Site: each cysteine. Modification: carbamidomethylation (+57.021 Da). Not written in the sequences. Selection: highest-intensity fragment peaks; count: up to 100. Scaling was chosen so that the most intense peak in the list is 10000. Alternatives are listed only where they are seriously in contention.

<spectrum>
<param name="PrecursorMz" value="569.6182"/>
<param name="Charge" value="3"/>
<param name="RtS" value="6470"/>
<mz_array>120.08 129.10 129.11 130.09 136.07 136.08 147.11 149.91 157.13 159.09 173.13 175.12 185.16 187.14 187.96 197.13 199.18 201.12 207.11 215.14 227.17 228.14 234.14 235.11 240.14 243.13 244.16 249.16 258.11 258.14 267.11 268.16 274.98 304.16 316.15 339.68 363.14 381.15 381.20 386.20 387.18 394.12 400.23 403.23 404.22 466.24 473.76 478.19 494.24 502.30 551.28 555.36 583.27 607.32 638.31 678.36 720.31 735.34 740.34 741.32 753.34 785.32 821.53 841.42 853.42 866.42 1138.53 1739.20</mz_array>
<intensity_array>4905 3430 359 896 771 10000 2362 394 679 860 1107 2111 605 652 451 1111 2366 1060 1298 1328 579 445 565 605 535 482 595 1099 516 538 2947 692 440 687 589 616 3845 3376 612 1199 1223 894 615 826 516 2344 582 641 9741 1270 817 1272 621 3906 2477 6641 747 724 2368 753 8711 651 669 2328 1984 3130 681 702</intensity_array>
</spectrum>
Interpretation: HENIIAYIDSFQEK (prob. 99%)
Formula: C77H115N19O25 | Bond coverage: 11 of 13 | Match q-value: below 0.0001 | Residues whose order the peaks leave open: H1-E2, Q12-E13
Fragment annotation:
- 120.08: imm. F
- 129.10: y1-H2O
- 130.09: y1-NH3
- 136.08: imm. Y
- 147.11: y1
- 199.18: II-CO internal
- 207.11: AY-CO internal
- 227.17: II internal
- 228.14: NI internal
- 235.11: AY internal
- 258.11: QE internal
- 258.14: y2-H2O
- 267.11: b2
- 304.16: b5 2+
- 316.15: IDS internal
- 339.68: b6 2+
- 363.14: b3-H2O
- 381.15: b3
- 386.20: y3-H2O
- 387.18: y3-NH3
- 404.22: y3
- 466.24: a4
- 478.19: DSFQ internal
- 494.24: b4
- 551.28: y4
- 607.32: b5
- 638.31: y5
- 678.36: b6
- 735.34: y6-H2O
- 753.34: y6
- 841.42: b7
- 866.42: y7

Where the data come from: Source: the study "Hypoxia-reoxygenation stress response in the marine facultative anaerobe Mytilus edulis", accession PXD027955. Derived from Mytilus edulis. Sample conditions: material: digestive gland mitochondria; extract: phosphoprotein enrichment; treatment: hypoxia-reoxygenation (10 min anoxia, 15 min reoxygenation). Enzymatic digestion was performed using trypsin. The mass spectrometer used for acquisition was Q Exactive.